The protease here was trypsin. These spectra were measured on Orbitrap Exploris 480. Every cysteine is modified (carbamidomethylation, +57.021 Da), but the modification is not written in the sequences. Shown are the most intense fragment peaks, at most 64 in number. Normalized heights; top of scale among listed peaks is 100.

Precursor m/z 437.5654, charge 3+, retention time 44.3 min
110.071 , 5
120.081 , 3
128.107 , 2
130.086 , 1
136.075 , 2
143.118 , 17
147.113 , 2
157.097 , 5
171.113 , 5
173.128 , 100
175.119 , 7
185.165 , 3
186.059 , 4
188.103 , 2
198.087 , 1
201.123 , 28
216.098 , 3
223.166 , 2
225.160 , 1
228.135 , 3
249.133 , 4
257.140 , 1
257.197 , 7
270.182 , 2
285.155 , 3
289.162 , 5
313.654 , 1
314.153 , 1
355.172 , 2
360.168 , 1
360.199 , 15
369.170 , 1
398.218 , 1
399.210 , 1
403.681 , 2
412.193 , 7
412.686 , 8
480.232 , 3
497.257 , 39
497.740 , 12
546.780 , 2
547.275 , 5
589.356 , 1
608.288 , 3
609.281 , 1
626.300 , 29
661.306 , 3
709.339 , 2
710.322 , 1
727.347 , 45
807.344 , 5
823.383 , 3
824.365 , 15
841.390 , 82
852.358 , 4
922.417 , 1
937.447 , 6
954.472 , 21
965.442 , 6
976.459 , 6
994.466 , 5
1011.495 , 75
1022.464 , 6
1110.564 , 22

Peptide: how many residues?
The peptide is 12 residues long.

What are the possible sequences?
SLVGLNTEHANR
Chance of being right: 99%

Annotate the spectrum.
173.13,a2
841.39,y7
1011.50,y9
727.35,y6
497.26,y4
626.30,y5
201.12,b2
1110.56,y10
954.47,y8
143.12,int GL-28
360.20,y3
824.37,y7-17
497.74,y9-17^2+
412.69,y7-17^2+
175.12,y1
412.19,y7-18^2+
937.45,y8-17
110.07,Imm-H
547.28,y10-17^2+
171.11,int GL
289.16,y2
157.10,int VG
994.47,y9-17
249.13,y4^2+
480.23,y4-17
608.29,y5-18
216.10,int NT
285.16,int GLN
823.38,y7-18
228.14,int LN
546.78,y10-18^2+
270.18,int LVG
709.34,y6-18
355.17,y6-18^2+
188.10,int NT-28
710.32,y6-17
198.09,int NT-18
313.65,y5^2+